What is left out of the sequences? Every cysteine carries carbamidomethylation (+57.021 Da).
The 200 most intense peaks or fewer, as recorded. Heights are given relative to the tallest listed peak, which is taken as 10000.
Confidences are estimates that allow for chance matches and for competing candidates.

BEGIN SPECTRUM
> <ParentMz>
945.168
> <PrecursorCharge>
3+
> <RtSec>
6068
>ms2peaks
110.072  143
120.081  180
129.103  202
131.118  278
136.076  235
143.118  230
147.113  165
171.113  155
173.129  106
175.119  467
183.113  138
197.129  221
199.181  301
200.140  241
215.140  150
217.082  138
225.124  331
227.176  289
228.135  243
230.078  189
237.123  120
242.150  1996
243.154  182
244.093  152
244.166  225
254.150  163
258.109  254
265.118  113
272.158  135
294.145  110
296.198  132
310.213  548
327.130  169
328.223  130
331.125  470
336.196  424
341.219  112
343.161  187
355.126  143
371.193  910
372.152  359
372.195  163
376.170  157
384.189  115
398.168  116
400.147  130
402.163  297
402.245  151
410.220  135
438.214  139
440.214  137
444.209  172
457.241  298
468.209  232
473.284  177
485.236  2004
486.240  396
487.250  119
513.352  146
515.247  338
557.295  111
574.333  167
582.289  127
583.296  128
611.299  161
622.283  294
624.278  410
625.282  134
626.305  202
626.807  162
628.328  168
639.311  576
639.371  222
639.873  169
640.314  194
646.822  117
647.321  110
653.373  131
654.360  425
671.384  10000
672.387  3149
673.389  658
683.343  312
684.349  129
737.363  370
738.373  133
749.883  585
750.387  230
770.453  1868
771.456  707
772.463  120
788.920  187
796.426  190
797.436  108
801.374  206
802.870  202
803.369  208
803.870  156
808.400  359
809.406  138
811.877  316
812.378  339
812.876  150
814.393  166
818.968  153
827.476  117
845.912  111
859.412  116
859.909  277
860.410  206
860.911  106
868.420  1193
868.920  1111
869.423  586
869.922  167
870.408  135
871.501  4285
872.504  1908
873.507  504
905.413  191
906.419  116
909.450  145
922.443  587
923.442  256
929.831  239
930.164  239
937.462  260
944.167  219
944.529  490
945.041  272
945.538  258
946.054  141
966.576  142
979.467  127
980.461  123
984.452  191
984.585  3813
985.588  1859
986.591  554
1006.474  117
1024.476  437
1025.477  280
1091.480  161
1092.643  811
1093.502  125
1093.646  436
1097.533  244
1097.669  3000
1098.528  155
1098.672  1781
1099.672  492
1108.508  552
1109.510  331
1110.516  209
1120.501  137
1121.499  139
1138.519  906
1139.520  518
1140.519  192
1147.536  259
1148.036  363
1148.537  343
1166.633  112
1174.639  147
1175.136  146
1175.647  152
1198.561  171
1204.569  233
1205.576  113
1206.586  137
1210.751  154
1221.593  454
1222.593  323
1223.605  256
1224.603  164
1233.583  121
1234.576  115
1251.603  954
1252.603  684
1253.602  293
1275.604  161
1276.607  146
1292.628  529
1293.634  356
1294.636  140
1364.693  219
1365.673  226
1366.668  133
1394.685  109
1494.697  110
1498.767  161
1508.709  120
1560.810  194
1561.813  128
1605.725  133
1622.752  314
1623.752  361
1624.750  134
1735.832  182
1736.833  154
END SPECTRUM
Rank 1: IQENPGPWGELATDNIILTVPTANLR via the M+1 peak [probable, 90%]
Elemental formula: C126H202N34O40
Taxon: Homo sapiens
Interpreted peaks: 175.119 y1, 402.245 y3, 473.284 y4, 574.333 y5, 671.384 y6, 336.196 y6++, 770.453 y7, 871.501 y8, 984.585 y9, 1097.669 y10, 1210.751 y11, 1174.639 y22++, 242.150 b2, 371.193 b3, 485.236 b4, 582.289 b5, 639.311 b6, 922.443 b8, 979.467 b9, 1108.508 b10, 1221.593 b11, 1292.628 b12, 1508.709 b14, 1622.752 b15, 1735.832 b16, 653.373 y6-H2O, 654.360 y6-NH3, 966.576 y9-H2O, 225.124 b2-NH3, 468.209 b4-NH3, 622.283 b6-NH3, 905.413 b8-NH3, 1091.480 b10-NH3, 1204.569 b11-NH3, 1275.604 b12-NH3, 1605.725 b15-NH3, 457.241 a4, 197.129 int VP, 199.181 int II-CO, 200.140 int NI-CO, 215.140 int LT, 217.082 int TD, 227.176 int II, 228.135 int NI, 230.078 int DN, 244.093 int EN, 258.109 int QE, 310.213 int ILT-H2O, 328.223 int ILT, 331.125 int TDN, 341.219 int NII, 343.161 int DNI, 372.152 int QEN, 384.189 int PTAN, 398.168 int ENPG, 402.163 int ATDN, 438.214 int PGPW, 444.209 int TDNI, 624.278 int PGPWGE, 243.154 b2 iso1, 372.195 b3 iso1, 486.240 b4 iso1, 583.296 b5 iso1, 625.282 int PGPWGE iso1, 640.314 b6 iso1, 672.387 y6 iso1, 673.389 y6 iso2, 771.456 y7 iso1, 772.463 y7 iso2, 872.504 y8 iso1, 873.507 y8 iso2, 906.419 b8-NH3 iso1, 923.442 b8 iso1, 985.588 y9 iso1, 986.591 y9 iso2, 1098.672 y10 iso1, 1099.672 y10 iso2, 1109.510 b10 iso1, 1110.516 b10 iso2, 1175.136 y22++ iso1, 1175.647 y22++ iso2, 1205.576 b11-NH3 iso1, 1206.586 b11-NH3 iso2, 1222.593 b11 iso1, 1223.605 b11 iso2, 1224.603 b11 iso3, 1276.607 b12-NH3 iso1, 1293.634 b12 iso1, 1294.636 b12 iso2, 1623.752 b15 iso1, 1624.750 b15 iso2, 1736.833 b16 iso1

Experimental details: The sample material stems from Homo sapiens. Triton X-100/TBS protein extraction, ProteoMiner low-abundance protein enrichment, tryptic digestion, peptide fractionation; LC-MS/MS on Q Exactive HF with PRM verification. Sample conditions: material: bladder tissue; method: LC-MS/MS, Q Exactive HF. The sample was digested using trypsin. Fragmented using HCD.